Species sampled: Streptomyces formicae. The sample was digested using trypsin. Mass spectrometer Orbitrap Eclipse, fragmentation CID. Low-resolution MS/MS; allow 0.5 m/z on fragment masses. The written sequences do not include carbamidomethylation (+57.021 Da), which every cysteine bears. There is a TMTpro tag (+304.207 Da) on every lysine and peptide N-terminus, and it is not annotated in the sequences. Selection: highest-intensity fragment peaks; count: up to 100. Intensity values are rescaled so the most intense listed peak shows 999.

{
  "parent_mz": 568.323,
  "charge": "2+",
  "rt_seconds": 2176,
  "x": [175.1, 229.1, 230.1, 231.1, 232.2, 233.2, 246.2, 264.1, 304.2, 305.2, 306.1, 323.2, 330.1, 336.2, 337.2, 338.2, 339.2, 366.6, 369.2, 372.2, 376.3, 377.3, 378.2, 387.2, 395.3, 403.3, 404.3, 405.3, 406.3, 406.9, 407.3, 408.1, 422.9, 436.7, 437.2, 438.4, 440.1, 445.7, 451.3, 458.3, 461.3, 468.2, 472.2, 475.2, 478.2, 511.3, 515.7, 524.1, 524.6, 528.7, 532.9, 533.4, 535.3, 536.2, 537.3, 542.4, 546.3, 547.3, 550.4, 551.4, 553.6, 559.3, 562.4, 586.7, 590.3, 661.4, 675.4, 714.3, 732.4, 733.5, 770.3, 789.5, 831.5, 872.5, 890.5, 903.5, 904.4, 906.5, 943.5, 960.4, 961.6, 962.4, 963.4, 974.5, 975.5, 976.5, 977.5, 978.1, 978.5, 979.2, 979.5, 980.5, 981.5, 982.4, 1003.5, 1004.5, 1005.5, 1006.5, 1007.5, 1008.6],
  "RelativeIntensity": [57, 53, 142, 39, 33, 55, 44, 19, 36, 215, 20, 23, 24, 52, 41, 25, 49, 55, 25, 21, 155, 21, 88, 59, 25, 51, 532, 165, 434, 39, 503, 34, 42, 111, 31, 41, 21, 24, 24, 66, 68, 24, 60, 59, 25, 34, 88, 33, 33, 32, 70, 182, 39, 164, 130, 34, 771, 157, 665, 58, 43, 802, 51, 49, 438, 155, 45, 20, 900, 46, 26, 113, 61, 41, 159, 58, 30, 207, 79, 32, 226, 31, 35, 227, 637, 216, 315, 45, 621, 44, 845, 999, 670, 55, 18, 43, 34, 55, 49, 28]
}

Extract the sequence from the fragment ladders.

The precursor ion (m/z 568.323, charge 2+) has a neutral mass of 1134.631 Da.

Here is the y series, read from the C-terminus and starting from water plus a proton (19.018):
y1 175.1: +156.1 = R
y2 246.2: +71.1 = A
y? 475.2: +229.0 = a gap that fits D + N, or Q + T (order open)
y? 546.3: +71.1 = A
y? 675.4: +129.1 = E
y? 732.4: +57.0 = G
Gap from the last y ion to MH+: 403.2 = V with the terminal +304.21

Beginning at a proton (1.007), read the b ions from the N-terminus:
b? 461.3: +460.3 = a gap that fits R, or G + V, after taking off the terminal +304.21 (order open)
b? 590.3: +129.0 = E
b? 661.4: +71.1 = A
b? 789.5: +128.1 = a gap that fits Q, or A + G (order open)
b? 890.5: +101.0 = T
b? 961.6: +71.1 = A
From the last b ion to the whole peptide (MH+ - H2O): 156.0 = R

These singly charged ions give only part of the sequence: VGEA[128.1 Da]TAR.

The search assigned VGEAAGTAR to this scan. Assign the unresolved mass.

AG accounts for the 128.1 gap (calc. 128.059).
The whole peptide comes to 1134.632 Da, against 1134.631 measured.

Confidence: firm, 99%
Labelled peaks:
y1: 175.1
y2: 246.2
y5: 475.2
y6: 546.3
y7: 675.4
y8: 732.4
b2: 461.3
b3: 590.3
b4: 661.4
b6: 789.5
b7: 890.5
b8: 961.6
y5-NH3: 458.3
b7-H2O: 872.5
b8-H2O: 943.5
a1: 376.3
a3: 562.4
b1 or y4: 404.3
precursor-H2O 2+: 559.3
y6 13C: 547.3
y8 13C: 733.5
b8 13C: 962.4